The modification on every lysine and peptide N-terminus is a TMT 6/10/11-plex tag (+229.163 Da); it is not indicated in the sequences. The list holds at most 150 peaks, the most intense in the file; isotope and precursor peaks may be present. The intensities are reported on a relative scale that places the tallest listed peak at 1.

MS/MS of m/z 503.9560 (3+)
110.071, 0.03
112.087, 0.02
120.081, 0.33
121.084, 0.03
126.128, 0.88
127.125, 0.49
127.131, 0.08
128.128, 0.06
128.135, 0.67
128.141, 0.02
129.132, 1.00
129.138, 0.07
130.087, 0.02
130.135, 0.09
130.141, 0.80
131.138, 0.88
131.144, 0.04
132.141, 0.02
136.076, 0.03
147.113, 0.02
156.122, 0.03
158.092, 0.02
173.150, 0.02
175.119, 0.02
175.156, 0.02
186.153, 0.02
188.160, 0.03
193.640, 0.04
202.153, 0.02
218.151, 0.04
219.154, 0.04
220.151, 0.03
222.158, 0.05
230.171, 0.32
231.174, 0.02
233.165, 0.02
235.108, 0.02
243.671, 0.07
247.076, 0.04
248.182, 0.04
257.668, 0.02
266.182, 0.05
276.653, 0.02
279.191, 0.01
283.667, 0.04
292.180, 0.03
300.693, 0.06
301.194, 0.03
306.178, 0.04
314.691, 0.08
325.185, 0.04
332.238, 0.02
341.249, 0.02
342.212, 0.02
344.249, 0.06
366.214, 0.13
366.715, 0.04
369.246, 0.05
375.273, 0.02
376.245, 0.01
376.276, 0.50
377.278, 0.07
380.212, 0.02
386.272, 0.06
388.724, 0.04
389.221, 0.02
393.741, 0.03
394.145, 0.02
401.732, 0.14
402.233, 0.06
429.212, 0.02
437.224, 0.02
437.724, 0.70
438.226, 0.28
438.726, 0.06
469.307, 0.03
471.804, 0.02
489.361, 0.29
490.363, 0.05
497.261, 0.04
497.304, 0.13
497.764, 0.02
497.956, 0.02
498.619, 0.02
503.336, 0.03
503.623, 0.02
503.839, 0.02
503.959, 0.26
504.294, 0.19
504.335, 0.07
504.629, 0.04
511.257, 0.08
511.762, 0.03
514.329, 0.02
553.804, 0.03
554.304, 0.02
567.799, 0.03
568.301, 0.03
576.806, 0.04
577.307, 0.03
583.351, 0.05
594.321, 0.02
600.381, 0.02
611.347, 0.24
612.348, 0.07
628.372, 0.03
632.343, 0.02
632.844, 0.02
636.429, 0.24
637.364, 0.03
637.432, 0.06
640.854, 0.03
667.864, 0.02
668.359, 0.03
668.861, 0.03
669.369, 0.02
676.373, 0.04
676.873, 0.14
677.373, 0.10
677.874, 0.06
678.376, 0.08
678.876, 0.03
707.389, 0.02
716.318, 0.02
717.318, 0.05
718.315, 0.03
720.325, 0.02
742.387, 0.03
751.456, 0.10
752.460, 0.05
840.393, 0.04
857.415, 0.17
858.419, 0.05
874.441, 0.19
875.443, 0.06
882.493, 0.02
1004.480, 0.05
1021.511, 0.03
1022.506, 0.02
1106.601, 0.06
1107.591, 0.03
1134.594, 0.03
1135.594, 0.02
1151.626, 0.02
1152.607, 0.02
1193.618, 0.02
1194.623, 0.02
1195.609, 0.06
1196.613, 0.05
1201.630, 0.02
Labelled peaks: 129.132 -> tag reporter | 126.128 -> tag reporter | 131.138 -> tag reporter | 130.141 -> tag reporter | 437.724 -> b5++ | 128.135 -> tag reporter | 376.276 -> y1 | 127.125 -> tag reporter | 120.081 -> imm F | 230.171 -> intact tag | 489.361 -> y2 | 438.226 -> b5++ 13C | 503.959 -> p+++ | 636.429 -> y3 | 611.347 -> b3-NH3 | 874.441 -> b5 | 504.294 -> p+++ 13C | 857.415 -> b5-NH3 | 497.304 -> b2-NH3 | 751.456 -> y4 | 130.135 -> tag reporter | 314.691 -> b3++ | 511.257 -> b6++ | 127.131 -> tag reporter | 377.278 -> y1 13C | 612.348 -> b3-NH3 13C | 129.138 -> tag reporter | 637.432 -> y3 13C | 128.128 -> tag reporter | 438.726 -> b5++ 13C2 | 875.443 -> b5 13C | 1106.601 -> a7 | 386.272 -> b1 | 752.460 -> y4 13C | 858.419 -> b5-NH3 13C | 490.363 -> y2 13C | 1004.480 -> b6-NH3 | 193.640 -> b1++ | 131.144 -> tag reporter | 504.629 -> p+++ 13C2 | 247.076 -> internal MD | 306.178 -> b3-NH3++ | 742.387 -> b4-NH3 | 1021.511 -> b6 | 628.372 -> b3 | 1134.594 -> b7 | 568.301 -> b7++ 13C | 567.799 -> b7++ | 511.762 -> b6++ 13C | 553.804 -> y7-H2O++ | 121.084 -> imm F 13C | 882.493 -> y5 | 128.141 -> tag reporter | 554.304 -> y7-H2O++ 13C | 132.141 -> tag reporter 13C | 514.329 -> b2 | 257.668 -> b2++ | 112.087 -> imm R-NH3 | 497.956 -> p-H2O+++ | 1022.506 -> b6 13C | 600.381 -> a3 | 429.212 -> b5-NH3++ | 231.174 -> intact tag 13C | 380.212 -> b4++ | 394.145 -> internal MDF | 1135.594 -> b7 13C
Top hit: RQNMDFLK
Posterior probability: 0.90
Other possibilities: none
PTMs: only the fixed ones
Chemical formula: C61[13C]8H114N16[15N]2O17S
Theoretical neutral mass: 1508.8539 Da
Mass error: -5.1 ppm
Intensity explained: 78%
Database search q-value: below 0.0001
From protein: HAUS augmin-like complex subunit 1 (HAUS1, Q96CS2)
Measured neutral mass: 1508.846 Da
Order not shown by the fragments: none

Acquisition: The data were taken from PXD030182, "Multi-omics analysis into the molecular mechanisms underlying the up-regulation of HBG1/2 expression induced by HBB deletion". Organism of origin: Homo sapiens. The study asks how homozygous knockout of HBB in the human erythroid progenitor cell line HUDEP2 leads to up-regulation of HBG1/2 (fetal globin). Wild-type and HBB-knockout cells (three biological replicates each) were compared by ATAC-seq, RNA-seq, TMT-labelled proteomics and TiO2-enriched phosphoproteomics. Sample conditions: strain: HUDEP2; material: cells; mixed conditions: wild type and HBB knockout. Proteolytic enzyme: trypsin. Spectra from LTQ Orbitrap, fragmentation method HCD.